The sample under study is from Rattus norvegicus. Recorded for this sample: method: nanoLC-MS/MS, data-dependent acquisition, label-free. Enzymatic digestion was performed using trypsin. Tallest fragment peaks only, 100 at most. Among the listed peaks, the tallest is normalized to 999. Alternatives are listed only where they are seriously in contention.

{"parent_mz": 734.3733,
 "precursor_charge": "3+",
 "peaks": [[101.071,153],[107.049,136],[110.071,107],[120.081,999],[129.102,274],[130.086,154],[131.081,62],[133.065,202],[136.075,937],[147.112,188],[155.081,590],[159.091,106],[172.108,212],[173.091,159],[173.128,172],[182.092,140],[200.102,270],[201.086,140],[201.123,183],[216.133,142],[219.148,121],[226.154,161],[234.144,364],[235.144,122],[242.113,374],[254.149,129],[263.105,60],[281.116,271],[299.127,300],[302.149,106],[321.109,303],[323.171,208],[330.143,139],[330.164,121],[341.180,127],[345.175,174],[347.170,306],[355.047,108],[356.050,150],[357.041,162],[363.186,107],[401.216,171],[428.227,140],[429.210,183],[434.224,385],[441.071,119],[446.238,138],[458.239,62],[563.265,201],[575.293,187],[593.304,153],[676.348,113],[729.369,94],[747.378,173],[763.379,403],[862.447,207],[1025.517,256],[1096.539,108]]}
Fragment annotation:
147.112,y1 +K
234.144,y2 +S
363.186,y3 +E
434.224,y4 +A
563.265,y5 +E
676.348,y6 +L
763.379,y7 +S
862.447,y8 +V
1025.517,y9 +Y
1096.539,y10 +A
200.102,b2 +QA
347.170,b3 +F
446.238,b4 +V
593.304,b5 +F
747.378,b7 +PG
129.102,y1-H2O
130.086,y1-NH3
216.133,y2-H2O
345.175,y3-H2O
173.091,y3-H2O(2+)
330.164,y6-NH3(2+)
182.092,b2-H2O
330.143,b3-NH3
428.227,b4-H2O
429.210,b4-NH3
575.293,b5-H2O
729.369,b7-H2O
101.071,a1
172.108,a2
155.081,PG internal
173.128,SL-CO internal
201.086,EA internal
201.123,SL internal
254.149,PGV internal
302.149,FPG internal
341.180,PGVS internal
401.216,VFPG internal
120.081,imm F
136.075,imm Y
ID: QAFVFPGVSATAYVSLEAESK
Match probability: 99%
PTMs: none
Theoretical neutral mass: 2200.1052 Da
Matched intensity: 75%
Bonds covered: 15 of 20
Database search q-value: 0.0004
Taxon: Rattus norvegicus
Measured neutral mass: 2200.098 Da
Order taken from the database: Q1-A2, P6-G7, V8-T11